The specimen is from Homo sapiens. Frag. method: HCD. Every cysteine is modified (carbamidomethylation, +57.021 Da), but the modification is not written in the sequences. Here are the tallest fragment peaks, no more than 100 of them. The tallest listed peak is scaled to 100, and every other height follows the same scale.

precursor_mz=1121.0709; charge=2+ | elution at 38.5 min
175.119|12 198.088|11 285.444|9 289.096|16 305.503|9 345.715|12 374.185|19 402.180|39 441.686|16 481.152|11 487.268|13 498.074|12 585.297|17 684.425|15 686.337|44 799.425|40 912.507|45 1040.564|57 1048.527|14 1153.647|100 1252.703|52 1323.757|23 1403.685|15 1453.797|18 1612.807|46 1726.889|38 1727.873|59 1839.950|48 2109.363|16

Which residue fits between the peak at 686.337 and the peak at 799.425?
Peak-to-peak difference 113.088; matches leucine or isoleucine (L/I), residue mass 113.084.

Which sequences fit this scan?
ACGLLNCEAVLQLLTCHLR
Confidence: confident, 99%
Next best: -

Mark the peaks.
1153.65: y9
1040.56: y8
1252.70: y10
1839.95: y15
1612.81: y13
912.51: y7
686.34: y5
799.43: y6
402.18: b4
1726.89: y14
1323.76: y11
374.19: a4
585.30: y4
289.10: b3
175.12: y1